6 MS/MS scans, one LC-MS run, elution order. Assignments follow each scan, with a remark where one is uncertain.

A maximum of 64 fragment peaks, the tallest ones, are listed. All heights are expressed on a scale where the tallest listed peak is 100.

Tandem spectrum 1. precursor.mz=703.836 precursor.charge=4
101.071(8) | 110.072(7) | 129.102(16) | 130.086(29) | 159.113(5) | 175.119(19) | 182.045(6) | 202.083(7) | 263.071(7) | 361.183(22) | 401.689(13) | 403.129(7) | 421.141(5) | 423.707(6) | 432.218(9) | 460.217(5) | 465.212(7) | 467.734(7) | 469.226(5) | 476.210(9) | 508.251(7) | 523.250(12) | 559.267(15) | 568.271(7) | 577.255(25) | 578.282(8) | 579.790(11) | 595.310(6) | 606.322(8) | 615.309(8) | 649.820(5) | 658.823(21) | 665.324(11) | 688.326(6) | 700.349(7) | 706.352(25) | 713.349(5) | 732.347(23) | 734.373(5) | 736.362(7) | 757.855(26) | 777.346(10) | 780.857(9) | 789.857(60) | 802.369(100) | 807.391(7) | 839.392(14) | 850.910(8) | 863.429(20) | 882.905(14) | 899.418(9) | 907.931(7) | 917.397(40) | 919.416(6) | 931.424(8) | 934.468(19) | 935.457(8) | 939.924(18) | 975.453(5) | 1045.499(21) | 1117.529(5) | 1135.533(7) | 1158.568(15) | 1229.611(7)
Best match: no confident match
Measured neutral mass: 2811.315 Da

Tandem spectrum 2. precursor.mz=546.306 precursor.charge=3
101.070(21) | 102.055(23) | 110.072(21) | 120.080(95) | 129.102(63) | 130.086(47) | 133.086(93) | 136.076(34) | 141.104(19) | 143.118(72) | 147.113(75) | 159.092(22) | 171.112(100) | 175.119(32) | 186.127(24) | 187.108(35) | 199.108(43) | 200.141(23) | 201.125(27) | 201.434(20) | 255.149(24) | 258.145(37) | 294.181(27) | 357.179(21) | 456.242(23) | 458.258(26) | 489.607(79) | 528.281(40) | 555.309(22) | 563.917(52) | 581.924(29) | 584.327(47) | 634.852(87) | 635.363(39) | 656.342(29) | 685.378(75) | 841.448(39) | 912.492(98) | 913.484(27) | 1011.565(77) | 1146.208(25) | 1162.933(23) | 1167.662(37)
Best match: VAPTTGVVAK(cam)QSFFK [medium, 75%]; alternatively other [very low, 25%]
Measured neutral mass: 1635.896 Da
Matched peaks: 101.070 imm Q; 120.080 imm F; 129.102 y1-H2O; 130.086 y1-NH3; 143.118 a2; 147.113 y1; 171.112 b2; 199.108 internal PT; 258.145 internal TGV; 294.181 y2; 357.179 internal PTTG; 456.242 internal PTTGV; 489.607 y13+++; 528.281 y4; 555.309 b11++; 584.327 y10++; 634.852 y11++; 656.342 y5; 685.378 y12++; 841.448 y6; 912.492 y7; 1011.565 y8; 1167.662 y10

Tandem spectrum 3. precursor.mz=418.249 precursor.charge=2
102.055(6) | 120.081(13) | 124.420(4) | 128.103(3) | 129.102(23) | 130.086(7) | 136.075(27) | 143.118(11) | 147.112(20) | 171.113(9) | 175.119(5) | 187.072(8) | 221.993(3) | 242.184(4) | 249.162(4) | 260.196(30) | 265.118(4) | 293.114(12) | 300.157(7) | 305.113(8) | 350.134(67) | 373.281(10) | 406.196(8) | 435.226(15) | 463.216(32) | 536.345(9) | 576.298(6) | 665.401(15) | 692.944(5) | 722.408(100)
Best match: unknown
Measured neutral mass: 834.483 Da

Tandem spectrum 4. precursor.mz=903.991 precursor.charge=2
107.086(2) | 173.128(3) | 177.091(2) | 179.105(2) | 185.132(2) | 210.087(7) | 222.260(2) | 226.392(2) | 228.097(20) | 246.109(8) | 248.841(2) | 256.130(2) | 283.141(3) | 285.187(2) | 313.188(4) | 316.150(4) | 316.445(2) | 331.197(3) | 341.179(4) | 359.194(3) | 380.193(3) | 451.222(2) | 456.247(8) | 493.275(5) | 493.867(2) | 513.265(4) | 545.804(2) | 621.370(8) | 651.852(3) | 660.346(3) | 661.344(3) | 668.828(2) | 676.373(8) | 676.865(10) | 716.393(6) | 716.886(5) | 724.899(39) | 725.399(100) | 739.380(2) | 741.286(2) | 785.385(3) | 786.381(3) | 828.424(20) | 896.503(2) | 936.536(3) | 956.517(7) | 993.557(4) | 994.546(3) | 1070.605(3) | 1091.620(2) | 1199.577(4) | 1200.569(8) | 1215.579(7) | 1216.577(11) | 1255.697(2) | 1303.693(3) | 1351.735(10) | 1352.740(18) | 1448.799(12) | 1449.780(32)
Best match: ASSLPPNALKPAFGPPDK [high, 99%]
Protein: Cytochrome c oxidase subunit 13, mitochondrial (COX13, P32799) | Measured neutral mass: 1805.967 Da | Peptide ends: one end was not made by the enzyme | Residues whose order the peaks leave open: A1-S3, P6-L9, P11-A12, P16-K18
Matched peaks: 228.097 b3-H2O; 246.109 b3; 283.141 internal PNA; 331.197 a4; 341.179 b4-H2O; 359.194 b4; 380.193 internal PPNA; 456.247 b5; 493.275 internal PPNAL; 513.265 y5; 621.370 internal PPNALK; 660.346 y6; 676.373 b14++; 716.393 b15-NH3++; 724.899 b15++; 828.424 y8; 956.517 y9; 1351.735 b14; 1448.799 b15

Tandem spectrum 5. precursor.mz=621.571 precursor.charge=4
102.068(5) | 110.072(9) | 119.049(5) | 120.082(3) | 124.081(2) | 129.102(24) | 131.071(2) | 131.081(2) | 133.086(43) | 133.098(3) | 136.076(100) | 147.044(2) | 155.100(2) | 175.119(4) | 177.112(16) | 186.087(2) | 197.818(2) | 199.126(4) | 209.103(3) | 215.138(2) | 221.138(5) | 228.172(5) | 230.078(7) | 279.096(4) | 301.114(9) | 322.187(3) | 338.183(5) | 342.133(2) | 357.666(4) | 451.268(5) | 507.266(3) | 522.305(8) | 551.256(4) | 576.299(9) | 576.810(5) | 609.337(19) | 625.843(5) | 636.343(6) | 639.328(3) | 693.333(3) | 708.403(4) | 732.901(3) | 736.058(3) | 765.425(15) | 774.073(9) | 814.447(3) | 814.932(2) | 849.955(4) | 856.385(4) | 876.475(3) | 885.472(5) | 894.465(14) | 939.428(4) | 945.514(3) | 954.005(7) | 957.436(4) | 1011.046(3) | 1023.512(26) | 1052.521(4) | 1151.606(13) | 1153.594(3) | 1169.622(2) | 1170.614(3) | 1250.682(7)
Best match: YN(deam)NAIHAAYTIVKEEGVSALYR [fairly high, 90%]; alternatively YNN(deam)AIHAAYTIVKEEGVSALYR [very low, 5%]
The site of the modification is ambiguous.
Protein: Succinate/fumarate mitochondrial transporter (SFC1, P33303) | Measured neutral mass: 2482.255 Da | Residues whose order the peaks leave open: N3-I5, T10-I11
Matched peaks, taking the likeliest candidate: 110.072 imm H; 136.076 imm Y; 175.119 y1; 186.087 internal NA; 209.103 internal HA; 215.138 internal TI; 228.172 internal VK; 230.078 internal N(deam)N; 279.096 b2; 301.114 internal N(deam)NA; 322.187 internal AIH; 338.183 y2; 357.666 b6++; 451.268 y3; 522.305 y4; 576.299 y10++; 609.337 y5; 625.843 y11++; 636.343 y17+++; 708.403 y6; 732.901 y13++; 765.425 y7; 774.073 y21+++; 814.447 y14++; 849.955 y15++; 856.385 b8; 876.475 y16-H2O++; 885.472 y16++; 894.465 y8; 954.005 y17++; 1023.512 y9; 1151.606 y10; 1250.682 y11

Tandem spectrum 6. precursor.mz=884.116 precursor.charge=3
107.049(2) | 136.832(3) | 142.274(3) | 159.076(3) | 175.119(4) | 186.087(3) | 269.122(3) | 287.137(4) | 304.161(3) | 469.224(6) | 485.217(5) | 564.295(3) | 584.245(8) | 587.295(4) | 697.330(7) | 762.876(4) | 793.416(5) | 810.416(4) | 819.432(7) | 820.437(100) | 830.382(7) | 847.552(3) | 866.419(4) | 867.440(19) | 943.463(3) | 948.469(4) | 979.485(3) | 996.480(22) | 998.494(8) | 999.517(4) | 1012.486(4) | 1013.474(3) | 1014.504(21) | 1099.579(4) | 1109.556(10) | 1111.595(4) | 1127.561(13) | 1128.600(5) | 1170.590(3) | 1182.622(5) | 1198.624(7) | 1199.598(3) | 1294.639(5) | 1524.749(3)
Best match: RLW(ox)DQDIAIAGTGQIEGLLDYMR [medium, 70%]; alternatively other [very low, 30%]
Measured neutral mass: 2649.326 Da
Matched peaks: 159.076 internal GT; 175.119 y1; 186.087 internal GQ; 269.122 internal TGQ-H2O; 287.137 internal TGQ; 469.224 y3; 564.295 b9++; 584.245 y4; 587.295 b4; 697.330 y5; 762.876 b14-NH3++; 810.416 y6; 830.382 b6; 867.440 y7; 943.463 b7; 996.480 y8; 1014.504 b8; 1109.556 y9; 1198.624 b10; 1294.639 y11; 1524.749 b14-NH3

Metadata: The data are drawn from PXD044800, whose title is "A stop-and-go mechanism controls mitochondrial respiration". Source species: Saccharomyces cerevisiae. The study asks how assembly of respiratory complex IV and ATP synthase (complex V) is coordinated in yeast mitochondria, identifying the protein Mra1 as a brake on complex IV assembly. Mitochondria from wild-type and knockout yeast were analysed by complexome profiling (blue-native gel slices) and by differential label-free proteomics of triplicate mitochondrial preparations. Conditions of this sample: material: mitochondria. Proteolysis was carried out with trypsin. What were the spectra measured on? Orbitrap Exploris 480.